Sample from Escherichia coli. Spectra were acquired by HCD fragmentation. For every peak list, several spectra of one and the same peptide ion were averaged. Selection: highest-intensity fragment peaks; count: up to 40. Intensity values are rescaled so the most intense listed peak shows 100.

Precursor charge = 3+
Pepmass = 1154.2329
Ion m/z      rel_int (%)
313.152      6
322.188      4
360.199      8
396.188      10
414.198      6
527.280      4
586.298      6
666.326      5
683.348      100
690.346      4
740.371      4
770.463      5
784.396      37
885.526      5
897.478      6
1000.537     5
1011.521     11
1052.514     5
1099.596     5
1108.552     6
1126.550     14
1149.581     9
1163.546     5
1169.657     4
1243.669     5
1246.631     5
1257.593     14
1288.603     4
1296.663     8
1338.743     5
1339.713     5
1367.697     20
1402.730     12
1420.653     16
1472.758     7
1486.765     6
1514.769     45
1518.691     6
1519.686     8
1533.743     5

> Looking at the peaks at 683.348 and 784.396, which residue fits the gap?
The step is 101.048; threonine (T) has residue mass 101.048 and matches it.

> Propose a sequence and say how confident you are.
IIDIVQSHGADFAFPSQTLYMDNITPPEQGR, confident

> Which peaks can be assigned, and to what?
683.348 y6, 1514.769 b14, 784.396 y7, 1367.697 b13, 1420.653 y12, 1126.550 y10, 1257.593 y11, 1011.521 y9, 1149.581 b11, 1296.663 b12, 360.199 y3, 586.298 y5, 897.478 y8, 313.152 int PSQ, 1486.765 a14, 1108.552 y10-H2O, 414.198 int PSQT, 1339.713 a13, 666.326 y6-NH3, 1533.743 y13, 527.280 int PSQTL, 690.346 int PSQTLY

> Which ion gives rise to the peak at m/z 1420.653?
For m/z 1420.653, the assignment is y12: the last 12 residues (YMDNITPPEQGR), charge 1+.